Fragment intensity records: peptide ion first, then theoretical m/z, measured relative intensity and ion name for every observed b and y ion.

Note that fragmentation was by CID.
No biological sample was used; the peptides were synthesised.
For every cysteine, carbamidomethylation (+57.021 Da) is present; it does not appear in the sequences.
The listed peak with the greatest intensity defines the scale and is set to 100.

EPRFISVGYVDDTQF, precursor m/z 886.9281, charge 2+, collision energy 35
[294.145,5] y2+
[395.193,5] y3+
[510.219,2] y4+
[530.272,2] b4+
[625.246,57] y5+
[643.356,16] b5+
[689.836,2] b12++
[724.315,25] y6+
[730.388,10] b6+
[740.359,4] b13++
[773.880,2] y13++
[804.389,21] b14++
[822.407,4] y14++
[829.457,28] b7+
[944.400,39] y8+
[1043.468,16] y9+
[1049.542,18] b9+
[1130.500,100] y10+
[1148.610,21] b10+
[1243.584,3] y11+
[1263.637,6] b11+
[1378.664,6] b12+
[1390.652,2] y12+
[1479.711,7] b13+

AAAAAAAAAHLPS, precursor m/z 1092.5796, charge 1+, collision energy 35
[453.246,1] y4+
[498.267,2] b7+
[524.283,1] y5+
[569.304,4] b8+
[640.341,5] b9+
[777.400,20] b10+
[890.484,100] b11+
[987.537,5] b12+

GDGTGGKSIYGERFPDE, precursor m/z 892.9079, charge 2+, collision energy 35
[360.140,5] y3+
[445.168,1] b6+
[507.209,5] y4+
[573.263,6] b7+
[606.780,2] y10++
[639.807,3] b13++
[660.295,4] b8+
[663.310,16] y5+
[670.828,3] y11++
[699.338,5] y12++
[713.341,6] b14++
[727.849,6] y13++
[761.868,1] b15++
[773.379,8] b9+
[778.373,5] y14++
[792.352,5] y6+
[806.884,100] y15++
[819.381,44] b16++
[849.374,30] y7+
[864.397,2] y16++
[936.442,7] b10+
[993.464,2] b11+
[1012.437,45] y8+
[1122.506,6] b12+
[1125.521,16] y9+
[1212.553,47] y10+
[1278.607,5] b13+
[1340.648,3] y11+
[1397.670,4] y12+
[1425.676,7] b14+
[1454.691,4] y13+

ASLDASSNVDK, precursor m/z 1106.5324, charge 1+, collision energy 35
[361.208,4] y3+
[387.187,5] b4+
[458.225,12] b5+
[475.251,20] y4+
[545.257,10] b6+
[562.283,31] y5+
[632.289,9] b7+
[649.315,33] y6+
[720.352,100] y7+
[746.332,14] b8+
[835.379,25] y8+
[845.400,38] b9+
[948.463,17] y9+
[960.427,24] b10+
[1035.495,7] y10+

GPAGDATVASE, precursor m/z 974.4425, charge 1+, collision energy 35
[398.167,39] b5+
[405.198,2] y4+
[469.204,26] b6+
[506.246,5] y5+
[570.252,25] b7+
[577.283,10] y6+
[669.320,100] b8+
[692.310,3] y7+
[740.357,62] b9+
[749.331,7] y8+
[820.368,3] y9+
[827.389,54] b10+

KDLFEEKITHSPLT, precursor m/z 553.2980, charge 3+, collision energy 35
[233.150,2] y2+
[330.202,7] y3+
[357.213,2] b3+
[381.687,1] b6++
[384.716,1] y7++
[417.234,7] y4+
[445.735,1] b7++
[448.764,2] y8++
[502.277,11] b8++
[504.282,52] b4+
[513.285,100] y9++
[621.330,16] b10++
[633.324,12] b5+
[651.340,3] y11++
[655.341,9] y6+
[664.846,34] b11++
[707.882,6] y12++
[713.372,14] b12++
[762.367,20] b6+
[765.396,38] y13++
[768.425,4] y7+
[769.914,81] b13++
[890.462,3] b7+

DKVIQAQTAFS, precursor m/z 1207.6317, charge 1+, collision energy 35
[456.282,2] b4+
[584.340,4] b5+
[624.299,1] y6+
[655.377,11] b6+
[752.357,3] y7+
[783.436,11] b7+
[865.441,3] y8+
[884.484,13] b8+
[955.521,51] b9+
[1092.605,11] y10+
[1102.589,100] b10+

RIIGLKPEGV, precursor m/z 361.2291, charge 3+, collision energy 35
[118.086,3] y1+
[175.108,7] y2+
[220.653,1] b4++
[265.153,2] y5++
[270.192,4] b2+
[277.195,7] b5++
[321.695,2] y6++
[341.242,8] b6++
[350.205,6] y7++
[383.277,8] b3+
[401.203,5] y4+
[440.298,13] b4+
[454.290,37] b8++
[482.801,100] b9++
[529.298,10] y5+
[553.382,15] b5+
[681.477,1] b6+
[699.404,2] y7+

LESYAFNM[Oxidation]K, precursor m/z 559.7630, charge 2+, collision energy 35
[243.134,36] b2+
[294.148,3] y2+
[313.652,2] y5++
[330.166,8] b3+
[395.184,2] y6++
[408.191,16] y3+
[438.700,8] y7++
[493.229,3] b4+
[503.221,6] y8++
[555.260,2] y4+
[564.266,1] b5+
[626.297,26] y5+
[711.335,5] b6+
[789.360,13] y6+
[876.392,100] y7+
[972.413,4] b8+
[1005.435,3] y8+